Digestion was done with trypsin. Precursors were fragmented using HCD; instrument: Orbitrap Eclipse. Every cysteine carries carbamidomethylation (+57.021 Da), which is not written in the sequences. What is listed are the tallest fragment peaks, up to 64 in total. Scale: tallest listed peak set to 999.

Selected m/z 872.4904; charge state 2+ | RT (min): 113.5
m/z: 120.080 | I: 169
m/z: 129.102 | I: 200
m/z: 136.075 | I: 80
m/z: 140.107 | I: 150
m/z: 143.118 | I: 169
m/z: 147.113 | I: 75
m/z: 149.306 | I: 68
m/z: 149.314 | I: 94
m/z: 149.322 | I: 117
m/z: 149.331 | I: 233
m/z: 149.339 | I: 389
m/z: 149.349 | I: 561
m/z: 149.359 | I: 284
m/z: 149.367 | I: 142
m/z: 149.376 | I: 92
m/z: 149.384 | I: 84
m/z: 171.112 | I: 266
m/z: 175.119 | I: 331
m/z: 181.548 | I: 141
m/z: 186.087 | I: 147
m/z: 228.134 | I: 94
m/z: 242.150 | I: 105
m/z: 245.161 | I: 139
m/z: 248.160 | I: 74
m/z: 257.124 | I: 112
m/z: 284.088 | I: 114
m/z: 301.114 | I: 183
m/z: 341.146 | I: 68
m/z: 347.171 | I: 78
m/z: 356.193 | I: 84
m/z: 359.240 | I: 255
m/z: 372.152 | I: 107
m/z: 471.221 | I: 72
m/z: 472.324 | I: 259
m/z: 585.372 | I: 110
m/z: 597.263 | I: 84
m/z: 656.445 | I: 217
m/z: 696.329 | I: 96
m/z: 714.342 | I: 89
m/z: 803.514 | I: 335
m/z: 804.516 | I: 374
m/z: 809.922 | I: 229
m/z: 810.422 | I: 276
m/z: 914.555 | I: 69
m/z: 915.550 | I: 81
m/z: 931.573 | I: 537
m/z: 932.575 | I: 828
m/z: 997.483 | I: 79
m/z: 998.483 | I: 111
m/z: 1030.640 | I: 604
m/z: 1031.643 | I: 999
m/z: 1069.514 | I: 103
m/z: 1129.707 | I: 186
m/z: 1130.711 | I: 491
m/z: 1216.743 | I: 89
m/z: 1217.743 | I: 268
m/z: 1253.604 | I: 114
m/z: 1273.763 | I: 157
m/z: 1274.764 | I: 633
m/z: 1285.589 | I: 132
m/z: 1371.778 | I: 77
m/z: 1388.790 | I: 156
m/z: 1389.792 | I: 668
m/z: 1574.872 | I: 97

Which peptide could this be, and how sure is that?
VAGQDGSVVQFK(+56.03)IK(+56.03)R, high, 90%

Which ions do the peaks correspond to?
120.08,immonium F
143.12,a2
171.11,b2
175.12,y1
228.13,b3
257.12,int AGQ
301.11,int GQD
356.19,b4
359.24,y2
372.15,int AGQD
471.22,b5
472.32,y3
597.26,b7-H2O
656.45,y4
696.33,b8-H2O
714.34,b8
803.51,y5
931.57,y6
1030.64,y7
1129.71,y8
1216.74,y9
1273.76,y10
1388.79,y11

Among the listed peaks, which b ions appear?
b2, b3, b4, b5 and b8.

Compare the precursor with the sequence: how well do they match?
Using the theoretical m/z of 872.4912, one obtains an error of -1.0 ppm.